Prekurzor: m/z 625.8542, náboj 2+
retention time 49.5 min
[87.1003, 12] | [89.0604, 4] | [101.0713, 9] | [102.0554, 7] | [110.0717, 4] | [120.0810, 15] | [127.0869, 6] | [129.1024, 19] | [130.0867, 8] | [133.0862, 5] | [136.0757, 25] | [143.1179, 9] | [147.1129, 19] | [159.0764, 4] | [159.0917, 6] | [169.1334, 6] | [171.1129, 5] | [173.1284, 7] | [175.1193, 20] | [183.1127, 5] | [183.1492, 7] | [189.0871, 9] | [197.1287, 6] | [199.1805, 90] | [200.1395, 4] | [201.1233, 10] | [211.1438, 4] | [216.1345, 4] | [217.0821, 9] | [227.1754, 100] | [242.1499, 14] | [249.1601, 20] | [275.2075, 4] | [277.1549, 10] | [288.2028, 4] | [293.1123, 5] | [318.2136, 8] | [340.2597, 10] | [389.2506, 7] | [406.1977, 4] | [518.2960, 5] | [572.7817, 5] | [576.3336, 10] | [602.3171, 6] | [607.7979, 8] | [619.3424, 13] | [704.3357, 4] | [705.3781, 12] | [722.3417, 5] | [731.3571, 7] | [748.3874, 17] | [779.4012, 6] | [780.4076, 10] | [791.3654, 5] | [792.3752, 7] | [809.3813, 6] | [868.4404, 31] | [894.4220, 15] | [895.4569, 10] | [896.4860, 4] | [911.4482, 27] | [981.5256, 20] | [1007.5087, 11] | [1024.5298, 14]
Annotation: 147.1129 is y1 +K | 318.2136 is y2 +K(carb) | 389.2506 is y3 +A | 518.2960 is y4 +E | 619.3424 is y5 +T | 748.3874 is y6 +E | 911.4482 is y7 +Y | 1024.5298 is y8 +I | 227.1754 is b2 +LL | 340.2597 is b3 +I | 129.1024 is y1-H2O | 130.0867 is y1-NH3 | 602.3171 is y5-NH3 | 731.3571 is y6-NH3 | 894.4220 is y7-NH3 | 1007.5087 is y8-NH3 | 199.1805 is a2 | 249.1601 is int(IY-CO) | 277.1549 is int(IY) | 293.1123 is int(YE) | 406.1977 is int(IYE) | 102.0554 is immonium E | 136.0757 is immonium Y
Proposed sequence: LLIYETEAK(carb)K
Probability correct: 0.90
Not ruled out: none found
Monoisotopic mass: 1249.6918 Da | Mass error: +1.6 ppm

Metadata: The sample under study is from Homo sapiens. The sample was digested using trypsin. Spectra were acquired by HCD fragmentation; the instrument was Q Exactive HF.